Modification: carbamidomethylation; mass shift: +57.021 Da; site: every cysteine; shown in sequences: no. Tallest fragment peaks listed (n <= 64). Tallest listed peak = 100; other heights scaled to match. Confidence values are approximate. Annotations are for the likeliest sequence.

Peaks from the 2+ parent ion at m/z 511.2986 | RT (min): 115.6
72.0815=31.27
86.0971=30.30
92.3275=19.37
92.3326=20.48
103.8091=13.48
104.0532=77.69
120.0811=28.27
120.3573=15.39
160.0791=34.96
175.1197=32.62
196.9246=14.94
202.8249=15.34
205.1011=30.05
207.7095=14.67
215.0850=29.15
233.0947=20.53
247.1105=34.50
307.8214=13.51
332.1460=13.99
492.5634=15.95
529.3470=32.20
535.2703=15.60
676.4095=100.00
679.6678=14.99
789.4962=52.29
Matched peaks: y1 = 175.1197, y4 = 529.3470, y5 = 676.4095, y6 = 789.4962, b2 = 233.0947, b2-H2O = 215.0850, a2 = 205.1011, imm. L/I = 86.0971, imm. M = 104.0532, imm. F = 120.0811
ID: MTLFQLLR - 0.99
Formula: C47H80N12O11S; Mass error: +3.5 ppm; Explained intensity: 60%; Bond coverage: 4 of 7; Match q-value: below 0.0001; Protein match: NADH dehydrogenase [ubiquinone] 1 beta subcomplex subunit 1 (Ndufb1, P0DN34); Protein positions: 1-8; Taxon: Mus musculus; Neutral mass: 1020.583 Da; Residues the ladder does not order: M1-T2, Q5-L7

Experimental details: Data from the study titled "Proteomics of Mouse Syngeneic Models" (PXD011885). organism=Mus musculus. Recorded for this sample: strain: LLCsr; tumor type: lung cancer; extract: membrane-enriched fraction. Enzyme used for proteolysis: trypsin. The peptide ions were fragmented by HCD; the mass spectrometer was Q Exactive.